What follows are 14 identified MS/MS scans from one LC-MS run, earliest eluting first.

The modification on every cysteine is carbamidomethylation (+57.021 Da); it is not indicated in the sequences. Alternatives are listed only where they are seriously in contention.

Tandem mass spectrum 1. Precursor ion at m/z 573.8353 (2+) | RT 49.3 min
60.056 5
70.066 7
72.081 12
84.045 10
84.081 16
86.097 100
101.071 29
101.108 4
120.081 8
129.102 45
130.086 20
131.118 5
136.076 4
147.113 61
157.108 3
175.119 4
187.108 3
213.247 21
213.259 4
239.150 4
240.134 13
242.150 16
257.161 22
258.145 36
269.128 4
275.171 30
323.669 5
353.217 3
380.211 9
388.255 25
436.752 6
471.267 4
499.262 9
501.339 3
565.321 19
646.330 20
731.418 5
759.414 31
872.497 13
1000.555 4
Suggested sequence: RENVFILQK [0.99]
Mods: none | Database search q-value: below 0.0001
Fragment matches: 72.081 (imm. V) | 84.045 (imm. E-H2O) | 84.081 (imm. K-NH3) | 86.097 (imm. L/I) | 101.071 (imm. Q) | 101.108 (imm. K) | 120.081 (imm. F) | 129.102 (y1-H2O) | 130.086 (y1-NH3) | 147.113 (y1) | 242.150 (int. LQ) | 257.161 (y2-H2O) | 258.145 (y2-NH3) | 275.171 (y2) | 323.669 (b5²⁺) | 380.211 (b6²⁺) | 388.255 (y3) | 436.752 (b7²⁺) | 471.267 (a4) | 499.262 (b4) | 501.339 (y4) | 565.321 (precursor-NH3²⁺) | 646.330 (b5) | 731.418 (a6) | 759.414 (b6) | 872.497 (b7) | 1000.555 (b8)

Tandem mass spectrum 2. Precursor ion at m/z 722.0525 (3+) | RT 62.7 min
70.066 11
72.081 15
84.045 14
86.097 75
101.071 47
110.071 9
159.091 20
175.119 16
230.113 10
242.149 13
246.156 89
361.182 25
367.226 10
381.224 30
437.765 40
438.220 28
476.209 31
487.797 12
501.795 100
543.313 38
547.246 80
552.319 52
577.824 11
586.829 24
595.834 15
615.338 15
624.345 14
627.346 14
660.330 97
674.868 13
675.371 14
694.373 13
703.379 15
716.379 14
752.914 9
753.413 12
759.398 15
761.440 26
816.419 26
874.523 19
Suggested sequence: SGHRPLLIQTSGTGVLADDAR [0.99]
Mods: none | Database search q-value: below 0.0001
Fragment matches: 70.066 (imm. P) | 72.081 (imm. V) | 84.045 (imm. Q-NH3) | 86.097 (imm. L/I) | 101.071 (imm. Q) | 110.071 (imm. H) | 175.119 (y1) | 230.113 (int. QT) | 242.149 (int. IQ) | 246.156 (y2) | 361.182 (y3) | 381.224 (b7²⁺) | 437.765 (b8²⁺) | 438.220 (b4) | 476.209 (y4) | 501.795 (b9²⁺) | 543.313 (b10-H2O²⁺) | 547.246 (y5) | 552.319 (b10²⁺) | 586.829 (b11-H2O²⁺) | 595.834 (b11²⁺) | 615.338 (b12-H2O²⁺) | 624.345 (b12²⁺) | 660.330 (y6) | 674.868 (b13²⁺) | 675.371 (b13²⁺ M+1) | 694.373 (b14-H2O²⁺) | 703.379 (b14²⁺) | 716.379 (precursor-NH3³⁺) | 752.914 (b15²⁺) | 753.413 (b15²⁺ M+1) | 759.398 (y7) | 761.440 (b7) | 816.419 (y8) | 874.523 (b8)

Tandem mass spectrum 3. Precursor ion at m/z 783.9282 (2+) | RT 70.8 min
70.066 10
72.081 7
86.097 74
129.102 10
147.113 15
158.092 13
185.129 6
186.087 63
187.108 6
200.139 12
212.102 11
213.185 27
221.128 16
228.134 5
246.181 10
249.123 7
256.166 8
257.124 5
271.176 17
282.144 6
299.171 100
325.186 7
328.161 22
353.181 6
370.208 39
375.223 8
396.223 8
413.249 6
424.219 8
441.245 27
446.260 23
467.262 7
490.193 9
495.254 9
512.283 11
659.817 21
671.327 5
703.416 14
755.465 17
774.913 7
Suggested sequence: NAIAAANGEPLVAEVK [0.99]
Mods: none | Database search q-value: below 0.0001
Fragment matches: 70.066 (imm. P) | 72.081 (imm. V) | 86.097 (imm. L/I) | 129.102 (y1-H2O) | 147.113 (y1) | 158.092 (a2) | 185.129 (int. AI) | 186.087 (b2) | 246.181 (y2) | 256.166 (int. AIA) | 257.124 (int. AAN) | 271.176 (a3) | 282.144 (b3-NH3) | 299.171 (b3) | 328.161 (int. AAAN) | 353.181 (b4-NH3) | 370.208 (b4) | 375.223 (y3) | 413.249 (a5) | 424.219 (b5-NH3) | 441.245 (b5) | 446.260 (y4) | 495.254 (b6-NH3) | 512.283 (b6) | 755.465 (y7)

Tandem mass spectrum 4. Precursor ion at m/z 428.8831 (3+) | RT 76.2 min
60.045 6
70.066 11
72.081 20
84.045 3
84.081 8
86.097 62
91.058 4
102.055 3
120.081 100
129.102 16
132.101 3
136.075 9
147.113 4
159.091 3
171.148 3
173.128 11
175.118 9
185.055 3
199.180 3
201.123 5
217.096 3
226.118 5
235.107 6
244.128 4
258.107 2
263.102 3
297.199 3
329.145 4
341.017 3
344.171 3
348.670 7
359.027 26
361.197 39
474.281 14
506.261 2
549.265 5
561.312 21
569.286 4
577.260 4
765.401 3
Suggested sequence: FDKEGFSIWR [0.99]
Mods: none | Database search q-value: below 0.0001
Fragment matches: 60.045 (imm. S) | 84.045 (imm. E-H2O) | 84.081 (imm. K-NH3) | 86.097 (imm. L/I) | 102.055 (imm. E) | 120.081 (imm. F) | 159.091 (imm. W) | 173.128 (int. SI-CO) | 175.118 (y1) | 201.123 (int. SI) | 235.107 (a2) | 244.128 (int. DK) | 263.102 (b2) | 344.171 (y2-NH3) | 361.197 (y2) | 474.281 (y3) | 549.265 (a5) | 561.312 (y4) | 569.286 (y9²⁺) | 577.260 (b5) | 765.401 (y6)

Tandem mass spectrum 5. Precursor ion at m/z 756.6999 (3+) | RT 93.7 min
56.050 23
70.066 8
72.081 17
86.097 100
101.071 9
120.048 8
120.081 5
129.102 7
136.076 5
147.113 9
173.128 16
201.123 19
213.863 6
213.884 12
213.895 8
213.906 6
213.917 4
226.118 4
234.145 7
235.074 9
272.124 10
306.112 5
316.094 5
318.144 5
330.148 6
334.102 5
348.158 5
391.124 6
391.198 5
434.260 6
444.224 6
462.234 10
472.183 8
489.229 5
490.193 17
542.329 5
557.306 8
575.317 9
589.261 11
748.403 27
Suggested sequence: ISM(ox)AGLNEHNIQYFAESLSK [0.90]
Mods: oxidation on M3 | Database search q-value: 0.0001
Fragment matches: 86.097 (imm. L/I) | 101.071 (imm. Q) | 120.081 (imm. F) | 129.102 (y1-H2O) | 136.076 (imm. Y) | 147.113 (y1) | 173.128 (a2) | 201.123 (b2) | 234.145 (y2) | 235.074 (int. SM(ox)) | 306.112 (int. SM(ox)A) | 330.148 (b3-H2O) | 348.158 (b3) | 434.260 (y4)

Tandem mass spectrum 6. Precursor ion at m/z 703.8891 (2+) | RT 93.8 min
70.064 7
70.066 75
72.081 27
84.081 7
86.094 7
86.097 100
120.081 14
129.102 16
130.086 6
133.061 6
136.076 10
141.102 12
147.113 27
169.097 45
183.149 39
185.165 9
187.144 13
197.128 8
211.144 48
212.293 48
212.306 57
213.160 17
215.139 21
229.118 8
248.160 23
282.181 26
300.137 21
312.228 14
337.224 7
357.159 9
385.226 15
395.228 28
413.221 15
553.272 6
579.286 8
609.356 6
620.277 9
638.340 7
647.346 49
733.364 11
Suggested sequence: IPAMGTVQTIFTK [0.99]
Mods: none | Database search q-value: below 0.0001
Fragment matches: 70.066 (imm. P) | 72.081 (imm. V) | 84.081 (imm. K-NH3) | 86.097 (imm. L/I) | 120.081 (imm. F) | 129.102 (y1-H2O) | 130.086 (y1-NH3) | 141.102 (int. PA-CO) | 147.113 (y1) | 169.097 (int. PA) | 183.149 (a2) | 187.144 (int. TI-CO) | 197.128 (int. TI-H2O) | 211.144 (b2) | 215.139 (int. TI) | 248.160 (y2) | 282.181 (b3) | 300.137 (int. PAM) | 357.159 (int. PAMG) | 385.226 (a4) | 395.228 (y3) | 413.221 (b4) | 609.356 (y5) | 638.340 (y12-H2O²⁺) | 647.346 (y12²⁺)

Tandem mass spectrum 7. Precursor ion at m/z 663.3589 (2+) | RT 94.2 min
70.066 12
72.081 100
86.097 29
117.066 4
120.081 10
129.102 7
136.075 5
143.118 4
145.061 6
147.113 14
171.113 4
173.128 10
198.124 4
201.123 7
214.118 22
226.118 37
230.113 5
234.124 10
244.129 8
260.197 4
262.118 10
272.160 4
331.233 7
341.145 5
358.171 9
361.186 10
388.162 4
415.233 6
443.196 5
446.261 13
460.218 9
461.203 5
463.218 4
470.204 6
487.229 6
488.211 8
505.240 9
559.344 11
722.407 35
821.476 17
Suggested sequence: GSVNFVYIDAIK [0.99]
Mods: none | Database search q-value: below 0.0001
Fragment matches: 72.081 (imm. V) | 86.097 (imm. L/I) | 117.066 (a2) | 120.081 (imm. F) | 129.102 (y1-H2O) | 136.075 (imm. Y) | 145.061 (b2) | 147.113 (y1) | 214.118 (int. VN) | 226.118 (b3-H2O) | 234.124 (int. NF-CO) | 244.129 (b3) | 260.197 (y2) | 262.118 (int. NF) | 331.233 (y3) | 341.145 (b4-NH3) | 358.171 (b4) | 361.186 (int. VNF) | 446.261 (y4) | 463.218 (int. YIDA) | 487.229 (b5-H2O) | 488.211 (b5-NH3) | 505.240 (b5) | 559.344 (y5) | 722.407 (y6) | 821.476 (y7)

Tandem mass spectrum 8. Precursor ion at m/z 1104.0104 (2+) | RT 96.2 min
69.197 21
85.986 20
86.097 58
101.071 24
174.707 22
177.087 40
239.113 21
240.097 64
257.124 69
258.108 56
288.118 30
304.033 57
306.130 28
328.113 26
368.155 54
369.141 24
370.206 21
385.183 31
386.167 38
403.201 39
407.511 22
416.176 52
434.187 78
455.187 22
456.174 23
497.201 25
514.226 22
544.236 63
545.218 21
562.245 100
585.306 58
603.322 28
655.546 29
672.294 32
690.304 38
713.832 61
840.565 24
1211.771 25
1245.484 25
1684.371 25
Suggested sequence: VGVM(ox)SIQDAGDSDLLQQQESA [0.90]
Mods: oxidation on M4 | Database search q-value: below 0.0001
Fragment matches: 86.097 (imm. L/I) | 101.071 (imm. Q) | 177.087 (y2) | 240.097 (int. QE-H2O) | 257.124 (int. QQ) | 258.108 (int. QE) | 288.118 (y3-H2O) | 306.130 (y3) | 368.155 (int. QQE-H2O) | 370.206 (int. LQQ) | 385.183 (int. QQQ) | 386.167 (int. QQE) | 403.201 (b4) | 416.176 (y4-H2O) | 434.187 (y4) | 514.226 (int. QQQE) | 544.236 (y5-H2O) | 545.218 (y5-NH3) | 562.245 (y5) | 585.306 (b6-H2O) | 603.322 (b6) | 672.294 (y6-H2O) | 690.304 (y6)

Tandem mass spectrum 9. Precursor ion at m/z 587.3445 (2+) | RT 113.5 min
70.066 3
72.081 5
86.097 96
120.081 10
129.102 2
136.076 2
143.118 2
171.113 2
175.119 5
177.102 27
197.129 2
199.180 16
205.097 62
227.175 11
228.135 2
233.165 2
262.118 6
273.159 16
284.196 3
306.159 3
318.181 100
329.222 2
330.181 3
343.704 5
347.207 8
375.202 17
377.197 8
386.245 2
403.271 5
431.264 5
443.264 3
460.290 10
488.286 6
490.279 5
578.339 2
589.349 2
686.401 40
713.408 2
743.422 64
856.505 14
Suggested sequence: GFLLGPVIAMR [0.99]
Mods: none | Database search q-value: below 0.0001
Fragment matches: 70.066 (imm. P) | 72.081 (imm. V) | 86.097 (imm. L/I) | 120.081 (imm. F) | 143.118 (int. LG-CO) | 171.113 (int. LG) | 175.119 (y1) | 177.102 (a2) | 197.129 (int. PV) | 199.180 (int. LL-CO) | 205.097 (b2) | 227.175 (int. LL) | 284.196 (int. LLG) | 306.159 (y2) | 318.181 (b3) | 343.704 (y6²⁺) | 377.197 (y3) | 403.271 (a4) | 431.264 (b4) | 460.290 (a5) | 488.286 (b5) | 490.279 (y4) | 578.339 (precursor-H2O²⁺) | 589.349 (y5) | 686.401 (y6) | 743.422 (y7) | 856.505 (y8)

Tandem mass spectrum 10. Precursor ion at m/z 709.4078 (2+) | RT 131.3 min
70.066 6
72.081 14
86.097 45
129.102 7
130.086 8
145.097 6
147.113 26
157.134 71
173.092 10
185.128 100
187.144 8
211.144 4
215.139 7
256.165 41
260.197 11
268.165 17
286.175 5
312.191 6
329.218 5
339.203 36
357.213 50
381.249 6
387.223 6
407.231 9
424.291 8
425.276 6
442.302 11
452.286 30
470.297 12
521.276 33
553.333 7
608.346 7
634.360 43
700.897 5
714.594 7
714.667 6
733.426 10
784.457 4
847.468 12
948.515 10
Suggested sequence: ALATLTNVLNM(ox)LK [0.99]
Mods: oxidation on M11 | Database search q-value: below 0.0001
Fragment matches: 72.081 (imm. V) | 86.097 (imm. L/I) | 129.102 (y1-H2O) | 130.086 (y1-NH3) | 145.097 (int. AT-CO) | 147.113 (y1) | 157.134 (a2) | 173.092 (int. AT) | 185.128 (b2) | 187.144 (int. TL-CO) | 215.139 (int. TL) | 256.165 (b3) | 260.197 (y2) | 268.165 (int. LAT-H2O) | 286.175 (int. LAT) | 329.218 (a4) | 339.203 (b4-H2O) | 357.213 (b4) | 387.223 (int. ATLT) | 407.231 (y3) | 442.302 (a5) | 452.286 (b5-H2O) | 470.297 (b5) | 521.276 (y4) | 553.333 (b6-H2O) | 608.346 (y11-H2O²⁺) | 634.360 (y5) | 700.897 (precursor-NH3²⁺) | 733.426 (y6) | 784.457 (b8) | 847.468 (y7) | 948.515 (y8)

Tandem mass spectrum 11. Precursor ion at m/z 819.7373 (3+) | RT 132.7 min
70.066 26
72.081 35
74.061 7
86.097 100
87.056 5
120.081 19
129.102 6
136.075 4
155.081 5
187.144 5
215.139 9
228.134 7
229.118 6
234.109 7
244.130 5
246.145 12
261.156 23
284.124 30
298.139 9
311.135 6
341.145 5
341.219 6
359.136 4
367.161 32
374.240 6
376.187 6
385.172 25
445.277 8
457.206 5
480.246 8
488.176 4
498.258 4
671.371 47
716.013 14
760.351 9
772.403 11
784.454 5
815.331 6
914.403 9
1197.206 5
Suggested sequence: QAQEDGWVPGETLFDIPEAINK [0.90]
Mods: none | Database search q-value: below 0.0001
Fragment matches: 70.066 (imm. P) | 72.081 (imm. V) | 74.061 (y1²⁺) | 86.097 (imm. L/I) | 87.056 (imm. N) | 120.081 (imm. F) | 129.102 (y1-H2O) | 155.081 (int. PG) | 187.144 (int. TL-CO) | 215.139 (int. TL) | 228.134 (int. IN) | 229.118 (int. DI) | 244.130 (y2-NH3) | 261.156 (y2) | 284.124 (int. PGE) | 298.139 (int. PEA) | 311.135 (b3-NH3) | 359.136 (int. DGW) | 374.240 (y3) | 376.187 (int. LFD) | 385.172 (int. PGET) | 445.277 (y4) | 457.206 (b4) | 488.176 (int. EDGW) | 498.258 (int. PGETL) | 671.371 (y6) | 772.403 (y14²⁺) | 784.454 (y7) | 815.331 (b7) | 914.403 (b8)

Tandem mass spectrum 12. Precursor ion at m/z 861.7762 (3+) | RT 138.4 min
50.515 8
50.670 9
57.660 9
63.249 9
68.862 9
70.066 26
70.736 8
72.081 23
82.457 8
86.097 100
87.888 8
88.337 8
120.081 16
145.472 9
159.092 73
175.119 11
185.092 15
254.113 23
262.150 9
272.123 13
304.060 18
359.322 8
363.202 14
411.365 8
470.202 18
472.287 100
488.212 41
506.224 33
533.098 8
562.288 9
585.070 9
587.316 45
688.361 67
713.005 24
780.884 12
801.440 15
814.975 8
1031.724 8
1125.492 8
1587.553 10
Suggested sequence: FSPSSPPPAPSASALTTWLTDPLSR [0.90]
Mods: none | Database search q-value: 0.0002
Fragment matches: 70.066 (imm. P) | 86.097 (imm. L/I) | 120.081 (imm. F) | 159.092 (imm. W) | 175.119 (y1) | 185.092 (int. SP) | 254.113 (int. SPS-H2O) | 262.150 (y2) | 272.123 (int. SPS) | 363.202 (int. PPPA) | 472.287 (y4) | 488.212 (b5-H2O) | 506.224 (b5) | 587.316 (y5) | 688.361 (y6) | 801.440 (y7)

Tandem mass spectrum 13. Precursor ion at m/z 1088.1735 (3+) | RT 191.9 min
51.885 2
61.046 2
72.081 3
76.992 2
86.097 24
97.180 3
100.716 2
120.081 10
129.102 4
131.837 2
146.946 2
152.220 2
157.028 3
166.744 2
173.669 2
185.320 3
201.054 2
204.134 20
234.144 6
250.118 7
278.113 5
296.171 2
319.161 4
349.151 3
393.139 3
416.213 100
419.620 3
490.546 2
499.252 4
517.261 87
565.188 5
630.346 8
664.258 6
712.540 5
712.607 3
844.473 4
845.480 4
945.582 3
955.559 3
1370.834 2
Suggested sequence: NYDGDVMSDILAQGFGSLGMMTSELITPDGK [0.90]
Mods: none | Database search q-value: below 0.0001
Fragment matches: 72.081 (imm. V) | 86.097 (imm. L/I) | 120.081 (imm. F) | 129.102 (y1-H2O) | 204.134 (y2) | 250.118 (a2) | 278.113 (b2) | 319.161 (y3) | 349.151 (int. GFGS) | 393.139 (b3) | 416.213 (y4) | 499.252 (y5-H2O) | 517.261 (y5) | 565.188 (b5) | 630.346 (y6) | 664.258 (b6)

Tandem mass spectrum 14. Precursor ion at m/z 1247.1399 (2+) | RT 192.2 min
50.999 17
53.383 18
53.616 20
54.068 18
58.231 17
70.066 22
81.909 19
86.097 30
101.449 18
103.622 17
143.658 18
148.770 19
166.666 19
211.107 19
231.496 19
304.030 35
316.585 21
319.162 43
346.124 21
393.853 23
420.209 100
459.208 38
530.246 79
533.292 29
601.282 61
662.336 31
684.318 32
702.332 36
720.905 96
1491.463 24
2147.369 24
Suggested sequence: (ac)-SSELAATYAALILADEGIEITGDK [0.90]
Mods: acetylation on the N-terminus | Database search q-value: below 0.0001
Fragment matches: 86.097 (imm. L/I) | 319.162 (y3) | 346.124 (b3) | 420.209 (y4) | 459.208 (b4) | 530.246 (b5) | 533.292 (y5) | 601.282 (b6) | 662.336 (y6) | 684.318 (b7-H2O) | 702.332 (b7)

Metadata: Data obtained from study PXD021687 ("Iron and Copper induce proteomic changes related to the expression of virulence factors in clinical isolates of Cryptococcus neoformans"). Organism: Cryptococcus neoformans VNI. Cleaved with trypsin. Which instrument? Q Exactive HF.